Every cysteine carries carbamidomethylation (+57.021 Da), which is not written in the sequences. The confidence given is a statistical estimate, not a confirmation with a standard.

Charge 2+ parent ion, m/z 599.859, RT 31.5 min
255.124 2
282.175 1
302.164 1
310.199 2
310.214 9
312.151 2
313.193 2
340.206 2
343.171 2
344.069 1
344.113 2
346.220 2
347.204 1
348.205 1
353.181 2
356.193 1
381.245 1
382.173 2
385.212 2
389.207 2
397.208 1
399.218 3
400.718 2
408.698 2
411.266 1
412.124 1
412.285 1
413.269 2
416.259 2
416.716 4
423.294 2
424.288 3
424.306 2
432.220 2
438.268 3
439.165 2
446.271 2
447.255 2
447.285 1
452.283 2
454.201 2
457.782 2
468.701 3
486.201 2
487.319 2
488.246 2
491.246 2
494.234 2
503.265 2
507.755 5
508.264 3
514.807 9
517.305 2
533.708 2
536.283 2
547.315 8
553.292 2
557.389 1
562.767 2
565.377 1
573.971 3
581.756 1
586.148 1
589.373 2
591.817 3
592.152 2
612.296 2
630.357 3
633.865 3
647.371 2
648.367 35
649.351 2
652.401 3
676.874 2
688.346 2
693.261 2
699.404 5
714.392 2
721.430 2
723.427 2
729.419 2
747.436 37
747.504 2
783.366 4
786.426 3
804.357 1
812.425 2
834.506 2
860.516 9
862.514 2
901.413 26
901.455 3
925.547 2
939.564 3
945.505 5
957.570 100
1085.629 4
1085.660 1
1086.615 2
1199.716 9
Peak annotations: 310.214 internal-PIV; 347.204 y3; 424.288 a5; 446.271 y4; 452.283 b5; 514.807 y10++; 547.315 y5; 630.357 y6-H2O; 648.367 y6; 652.401 b7; 729.419 y7-H2O; 747.436 y7; 834.506 b9-H2O; 860.516 y8; 939.564 y9-H2O; 957.570 y9; 1085.629 y11
Top candidate: IGAPIVTTVATR, 0.99
Backbone bonds with an ion: 9 of 11
Protein's organism: Caulobacter vibrioides
Order taken from the database: A10-R12

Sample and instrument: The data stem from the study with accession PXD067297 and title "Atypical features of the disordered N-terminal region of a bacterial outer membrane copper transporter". The sample analysed here came from Caulobacter vibrioides NA1000. Sample details: strain: NA1000; medium: PYE. The protease used was trypsin. MS instrument: timsTOF Pro.